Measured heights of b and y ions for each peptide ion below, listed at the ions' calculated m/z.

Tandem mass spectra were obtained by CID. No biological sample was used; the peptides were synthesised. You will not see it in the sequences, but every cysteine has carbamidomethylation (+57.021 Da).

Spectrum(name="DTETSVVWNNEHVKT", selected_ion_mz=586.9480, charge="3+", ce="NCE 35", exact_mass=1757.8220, Mz=np.array([217.082, 248.160, 346.124, 347.229, 421.212, 447.172, 484.288, 514.251, 534.204, 563.786, 613.330, 633.273, 656.836, 707.360, 727.373, 732.341, 756.342, 771.881, 820.389, 841.416, 1027.496]), intensity=np.array([0.09, 0.03, 0.03, 0.02, 0.05, 0.09, 0.01, 0.19, 0.02, 0.29, 0.15, 0.02, 0.26, 1.00, 0.01, 0.03, 0.02, 0.87, 0.03, 0.02, 0.01]), assignment=["b2", "y2", "b3", "y3", "y7++", "b4", "y4", "y8++", "b5", "y9++", "y5", "b6", "y11++", "y12++", "y6", "b7", "b13++", "y13++", "b14++", "y7", "y8"])

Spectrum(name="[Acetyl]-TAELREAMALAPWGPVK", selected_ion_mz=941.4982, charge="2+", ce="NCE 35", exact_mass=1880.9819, Mz=np.array([343.234, 344.145, 400.255, 457.229, 508.247, 586.335, 613.330, 648.834, 683.388, 742.373, 754.425, 769.929, 813.410, 834.451, 867.509, 868.445, 869.969, 944.451, 1015.488, 1069.586, 1128.572, 1140.623, 1199.609, 1269.666, 1296.662, 1482.741, 1539.762, 1735.884]), intensity=np.array([0.07, 0.02, 0.18, 0.01, 0.01, 0.06, 0.03, 0.01, 0.69, 0.04, 0.24, 0.36, 0.05, 0.01, 0.07, 0.03, 0.02, 0.02, 0.14, 0.05, 0.35, 0.05, 1.00, 0.05, 0.03, 0.15, 0.16, 0.04]), assignment=["y3", "b3", "y4", "b4", "b9++", "y5", "b5", "b12++", "y6", "b6", "y7", "y14++", "b7", "y15++", "y8", "b16++", "y16++", "b8", "b9", "y10", "b10", "y11", "b11", "y12", "b12", "b13", "b14", "b16"])

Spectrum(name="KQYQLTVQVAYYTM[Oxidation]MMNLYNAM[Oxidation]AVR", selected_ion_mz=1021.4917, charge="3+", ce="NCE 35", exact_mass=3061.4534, Mz=np.array([331.187, 345.224, 381.711, 420.224, 431.245, 477.247, 492.260, 544.809, 548.283, 563.297, 580.327, 599.789, 661.367, 665.309, 677.340, 738.827, 743.390, 762.414, 789.351, 793.914, 840.403, 861.483, 867.432, 870.882, 932.952, 952.414, 953.487, 987.933, 989.541, 998.472, 1037.467, 1055.494, 1067.530, 1088.610, 1101.496, 1112.036, 1151.030, 1159.647, 1193.568, 1198.571, 1201.554, 1250.589, 1286.108, 1322.125, 1322.710, 1329.611, 1359.625, 1395.144, 1403.657, 1444.678, 1476.647, 1485.774, 1577.694, 1586.821, 1740.758]), intensity=np.array([0.02, 0.06, 0.01, 0.01, 0.02, 0.03, 0.09, 0.17, 0.02, 0.10, 0.02, 0.03, 0.10, 0.03, 0.23, 0.10, 0.05, 0.14, 0.05, 0.14, 0.36, 0.11, 0.05, 0.09, 0.08, 0.11, 0.19, 0.15, 1.00, 0.24, 0.04, 0.09, 0.18, 0.10, 0.08, 0.20, 0.01, 0.11, 0.20, 0.17, 0.06, 0.19, 0.07, 0.05, 0.07, 0.06, 0.19, 0.08, 0.02, 0.47, 0.05, 0.03, 0.02, 0.04, 0.02]), assignment=["b5++", "y3", "b6++", "b3", "b7++", "y8++", "y4", "b9++", "b4", "y5", "b10++", "y10++", "b5", "y11++", "y6", "y12++", "b12++", "b6", "y13++", "b13++", "y7", "b7", "b14++", "y14++", "b15++", "y15++", "y8", "y16++", "b8", "b16++", "y17++", "b17++", "y9", "b9", "y18++", "b18++", "y19++", "b10", "b19++", "y10", "y20++", "b20++", "b21++", "y22++", "b11", "y11", "b22++", "b23++", "y23++", "b24++", "y12", "b12", "y13", "b13", "y14"])

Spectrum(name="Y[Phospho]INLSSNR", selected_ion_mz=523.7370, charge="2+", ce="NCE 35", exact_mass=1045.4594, Mz=np.array([175.119, 289.162, 357.121, 376.194, 463.226, 471.164, 576.310, 584.248, 671.280, 690.353, 758.312, 803.437, 872.355]), intensity=np.array([0.03, 0.07, 0.24, 0.28, 1.00, 0.17, 0.28, 0.77, 0.13, 0.67, 0.02, 0.01, 0.03]), assignment=["y1", "y2", "b2", "y3", "y4", "b3", "y5", "b4", "b5", "y6", "b6", "y7", "b7"])

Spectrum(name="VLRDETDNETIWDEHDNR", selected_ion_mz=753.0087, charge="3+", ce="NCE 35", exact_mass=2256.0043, Mz=np.array([271.128, 289.162, 369.261, 393.162, 472.228, 486.202, 541.248, 542.744, 587.273, 593.268, 613.330, 670.290, 714.378, 714.811, 736.854, 772.324, 785.317, 822.848, 887.369, 927.419, 943.448, 944.883, 971.397, 984.932, 1022.933, 1041.954, 1079.475, 1084.481, 1173.538, 1286.622]), intensity=np.array([0.01, 0.05, 0.02, 0.01, 0.02, 0.07, 0.01, 0.04, 0.05, 0.02, 0.02, 0.12, 0.13, 0.05, 0.09, 0.11, 0.04, 0.14, 0.06, 0.01, 0.03, 1.00, 0.09, 0.06, 0.35, 0.04, 0.06, 0.02, 0.02, 0.02]), assignment=["y4++", "y2", "b3", "y6++", "b8++", "y7++", "y4", "y8++", "b10++", "y9++", "b5", "y5", "b6", "y11++", "b12++", "y12++", "y6", "y13++", "y14++", "b15++", "b8", "y15++", "y7", "b16++", "y16++", "b17++", "y17++", "y8", "b10", "b11"])

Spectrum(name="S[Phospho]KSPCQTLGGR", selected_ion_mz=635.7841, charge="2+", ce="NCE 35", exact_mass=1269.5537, Mz=np.array([232.140, 289.162, 296.101, 383.133, 402.246, 444.721, 480.185, 488.237, 503.294, 548.728, 552.285, 768.275, 791.383, 869.322, 888.436, 975.468, 982.406]), intensity=np.array([0.03, 0.10, 0.10, 0.14, 0.06, 0.10, 0.02, 0.25, 0.05, 0.01, 0.27, 0.01, 0.02, 0.02, 1.00, 0.67, 0.02]), assignment=["y2", "y3", "b2", "b3", "y4", "y8++", "b4", "y9++", "y5", "b10++", "y10++", "b6", "y7", "b7", "y8", "y9", "b8"])

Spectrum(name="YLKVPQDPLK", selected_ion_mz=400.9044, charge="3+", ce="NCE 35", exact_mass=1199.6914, Mz=np.array([147.113, 260.197, 277.155, 301.189, 349.198, 357.250, 365.218, 405.250, 422.732, 462.779, 472.277, 504.318, 519.321, 527.800, 600.335, 601.371, 697.388, 796.456]), intensity=np.array([0.03, 0.02, 0.14, 0.01, 0.07, 0.37, 0.07, 0.01, 0.17, 1.00, 0.10, 0.05, 0.40, 0.02, 0.02, 0.01, 0.06, 0.02]), assignment=["y1", "y2", "b2", "b5++", "y6++", "y3", "b6++", "b3", "b7++", "y8++", "y4", "b4", "y9++", "b9++", "y5", "b5", "y6", "y7"])

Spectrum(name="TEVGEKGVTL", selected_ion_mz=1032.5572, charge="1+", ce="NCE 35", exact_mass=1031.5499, Mz=np.array([387.187, 516.230, 517.334, 644.325, 646.377, 701.346, 703.398, 800.415, 802.467, 901.463]), intensity=np.array([0.01, 0.14, 0.17, 0.14, 0.03, 0.21, 0.15, 1.00, 0.28, 0.35]), assignment=["b4", "b5", "y5", "b6", "y6", "b7", "y7", "b8", "y8", "b9"])

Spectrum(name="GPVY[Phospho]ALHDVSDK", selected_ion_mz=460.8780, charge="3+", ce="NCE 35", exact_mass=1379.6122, Mz=np.array([147.113, 155.081, 175.090, 254.150, 262.140, 349.172, 350.667, 407.209, 409.683, 442.727, 448.240, 467.197, 497.180, 516.731, 560.247, 563.267, 564.242, 568.217, 613.776, 617.761, 662.303, 681.301, 700.326]), intensity=np.array([0.05, 0.09, 0.03, 0.06, 0.07, 0.03, 0.07, 0.06, 0.19, 0.64, 0.07, 0.03, 0.05, 0.02, 0.06, 0.11, 0.75, 0.04, 1.00, 0.14, 0.02, 0.03, 0.03]), assignment=["y1", "b2", "y3++", "b3", "y2", "y3", "y6++", "y7++", "b7++", "y8++", "y4", "b8++", "b4", "b9++", "b10++", "y5", "y9++", "b5", "y10++", "b11++", "y11++", "b6", "y6"])